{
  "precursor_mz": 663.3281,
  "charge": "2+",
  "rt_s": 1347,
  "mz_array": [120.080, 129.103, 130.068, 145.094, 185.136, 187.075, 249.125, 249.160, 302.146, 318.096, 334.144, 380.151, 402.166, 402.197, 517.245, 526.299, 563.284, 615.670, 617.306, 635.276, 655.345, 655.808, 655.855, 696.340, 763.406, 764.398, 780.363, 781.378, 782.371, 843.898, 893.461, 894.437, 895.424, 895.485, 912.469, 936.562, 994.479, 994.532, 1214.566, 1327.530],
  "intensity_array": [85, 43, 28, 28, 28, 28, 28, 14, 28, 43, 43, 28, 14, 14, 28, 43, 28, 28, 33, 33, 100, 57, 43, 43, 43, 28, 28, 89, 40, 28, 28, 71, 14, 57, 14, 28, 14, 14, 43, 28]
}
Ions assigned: 617.306: y5; 780.363: y6; 893.461: y7; 187.075: b2; 334.144: b3; 895.424: b8; 129.103: y1-18; 120.080: immonium F
Likeliest peptide: EGFVIYDAHFK, firm, 99%
Modified residues: none | Monoisotopic mass: 1324.6452 Da | Explained intensity: 21% | Bond coverage: 6 of 10 | Neutral mass: 1324.642 Da | Residues whose order the peaks leave open: E1-G2, D7-A8, H9-K11

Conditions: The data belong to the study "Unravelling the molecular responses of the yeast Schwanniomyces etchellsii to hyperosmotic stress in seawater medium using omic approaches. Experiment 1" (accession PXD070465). Recorded for this sample: organism: Schwanniomyces etchellsii; strain: CECT 11406; material: yeast cells. The proteins had been digested by trypsin. These spectra were measured on TripleTOF 6600+.